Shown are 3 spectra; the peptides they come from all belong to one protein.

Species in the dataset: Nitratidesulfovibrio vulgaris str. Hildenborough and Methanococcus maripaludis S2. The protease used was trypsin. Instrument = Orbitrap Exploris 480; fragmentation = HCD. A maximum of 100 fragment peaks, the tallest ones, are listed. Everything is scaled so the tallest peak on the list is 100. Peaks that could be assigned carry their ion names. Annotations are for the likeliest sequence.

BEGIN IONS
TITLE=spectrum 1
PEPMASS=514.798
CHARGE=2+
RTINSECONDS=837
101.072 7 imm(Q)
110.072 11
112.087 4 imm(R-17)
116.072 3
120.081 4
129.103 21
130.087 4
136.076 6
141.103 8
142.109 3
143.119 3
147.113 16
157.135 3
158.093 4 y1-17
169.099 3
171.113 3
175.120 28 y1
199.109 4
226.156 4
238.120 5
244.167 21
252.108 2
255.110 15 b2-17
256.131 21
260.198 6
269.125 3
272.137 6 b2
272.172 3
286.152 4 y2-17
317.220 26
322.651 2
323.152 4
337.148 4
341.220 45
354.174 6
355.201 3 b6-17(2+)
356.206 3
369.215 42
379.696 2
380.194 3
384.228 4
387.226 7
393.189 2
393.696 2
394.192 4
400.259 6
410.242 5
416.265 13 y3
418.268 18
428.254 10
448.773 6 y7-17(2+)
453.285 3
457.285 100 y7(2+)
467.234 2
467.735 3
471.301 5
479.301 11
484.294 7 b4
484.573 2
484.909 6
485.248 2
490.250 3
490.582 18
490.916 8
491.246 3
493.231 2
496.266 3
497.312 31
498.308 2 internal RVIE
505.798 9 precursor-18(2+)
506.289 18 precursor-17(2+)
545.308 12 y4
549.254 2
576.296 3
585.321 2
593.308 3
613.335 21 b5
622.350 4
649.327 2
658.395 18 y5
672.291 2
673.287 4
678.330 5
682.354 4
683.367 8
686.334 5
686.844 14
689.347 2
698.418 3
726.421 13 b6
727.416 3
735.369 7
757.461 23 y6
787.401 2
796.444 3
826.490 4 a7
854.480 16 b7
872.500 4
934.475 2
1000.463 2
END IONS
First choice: DRVIELQR [near certain]

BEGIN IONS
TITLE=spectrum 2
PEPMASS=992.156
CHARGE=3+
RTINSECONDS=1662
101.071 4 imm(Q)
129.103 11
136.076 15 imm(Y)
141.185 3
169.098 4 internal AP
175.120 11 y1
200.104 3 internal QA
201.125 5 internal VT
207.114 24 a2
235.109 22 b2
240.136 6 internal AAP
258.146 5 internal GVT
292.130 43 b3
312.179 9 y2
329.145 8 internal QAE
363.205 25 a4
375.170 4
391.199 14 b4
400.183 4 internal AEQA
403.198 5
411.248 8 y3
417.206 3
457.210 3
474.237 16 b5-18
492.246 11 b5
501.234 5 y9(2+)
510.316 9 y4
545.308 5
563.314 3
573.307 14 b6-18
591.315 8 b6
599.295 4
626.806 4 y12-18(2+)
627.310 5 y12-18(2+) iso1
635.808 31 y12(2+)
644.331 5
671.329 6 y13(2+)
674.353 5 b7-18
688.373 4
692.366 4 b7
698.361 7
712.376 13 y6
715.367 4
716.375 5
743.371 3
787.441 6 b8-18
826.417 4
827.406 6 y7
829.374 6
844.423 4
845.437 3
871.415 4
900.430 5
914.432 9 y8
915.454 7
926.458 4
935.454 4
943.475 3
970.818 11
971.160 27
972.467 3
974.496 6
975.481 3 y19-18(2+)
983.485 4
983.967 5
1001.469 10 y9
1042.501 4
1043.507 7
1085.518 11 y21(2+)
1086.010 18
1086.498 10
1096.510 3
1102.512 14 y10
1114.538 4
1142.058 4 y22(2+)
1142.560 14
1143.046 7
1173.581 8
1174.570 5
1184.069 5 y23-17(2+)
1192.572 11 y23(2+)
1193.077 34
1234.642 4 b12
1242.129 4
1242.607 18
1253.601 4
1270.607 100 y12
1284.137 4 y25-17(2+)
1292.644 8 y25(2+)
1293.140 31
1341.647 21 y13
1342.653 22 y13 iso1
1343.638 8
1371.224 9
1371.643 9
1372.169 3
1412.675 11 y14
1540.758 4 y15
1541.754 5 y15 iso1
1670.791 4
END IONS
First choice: AYGVTVTLSDVQAEQAAPATSSDSDVVHR [near certain]

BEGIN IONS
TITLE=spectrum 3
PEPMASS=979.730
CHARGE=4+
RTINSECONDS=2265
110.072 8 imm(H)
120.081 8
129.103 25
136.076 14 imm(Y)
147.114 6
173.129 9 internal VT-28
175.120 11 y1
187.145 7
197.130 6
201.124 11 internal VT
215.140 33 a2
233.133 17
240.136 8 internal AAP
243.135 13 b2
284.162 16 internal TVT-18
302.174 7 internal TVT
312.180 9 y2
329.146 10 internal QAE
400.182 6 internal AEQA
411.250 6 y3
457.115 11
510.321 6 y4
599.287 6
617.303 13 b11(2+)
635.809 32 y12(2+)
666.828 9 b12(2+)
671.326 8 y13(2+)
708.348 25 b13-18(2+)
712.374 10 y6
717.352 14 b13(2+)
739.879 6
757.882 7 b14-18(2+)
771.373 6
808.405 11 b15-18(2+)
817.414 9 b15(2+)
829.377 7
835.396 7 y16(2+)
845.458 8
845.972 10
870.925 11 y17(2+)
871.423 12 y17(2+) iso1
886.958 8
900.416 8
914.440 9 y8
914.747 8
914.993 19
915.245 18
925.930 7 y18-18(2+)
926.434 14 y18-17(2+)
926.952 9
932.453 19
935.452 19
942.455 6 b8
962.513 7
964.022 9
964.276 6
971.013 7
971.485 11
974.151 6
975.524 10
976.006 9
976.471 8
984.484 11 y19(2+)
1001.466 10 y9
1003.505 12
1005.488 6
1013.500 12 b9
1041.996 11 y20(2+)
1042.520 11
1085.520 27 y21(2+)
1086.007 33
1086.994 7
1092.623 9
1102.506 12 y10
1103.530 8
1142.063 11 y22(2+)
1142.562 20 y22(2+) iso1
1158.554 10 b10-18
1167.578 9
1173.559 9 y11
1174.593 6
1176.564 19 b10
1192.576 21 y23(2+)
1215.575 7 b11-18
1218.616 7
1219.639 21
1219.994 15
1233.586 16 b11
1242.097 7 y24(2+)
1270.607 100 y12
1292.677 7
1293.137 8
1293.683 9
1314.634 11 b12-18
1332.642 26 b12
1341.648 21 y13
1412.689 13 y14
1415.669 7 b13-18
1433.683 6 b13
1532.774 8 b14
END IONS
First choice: EIADDIERAYGVTVTLSDVQAEQAAPATSSDSDVVHR [near certain]

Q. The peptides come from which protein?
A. Acetylornithine deacetylase/succinyl-diaminopimelate desuccinylase family protein (DVU_1827, Q72B12, Nitratidesulfovibrio vulgaris).

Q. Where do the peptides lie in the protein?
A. DRVIELQR (14-21), EIADDIERAYGVTVTLSDVQAEQAAPATSSDSDVVHR (301-337), AYGVTVTLSDVQAEQAAPATSSDSDVVHR (309-337).

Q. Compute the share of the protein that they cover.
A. Coverage 11% (45/407 residues).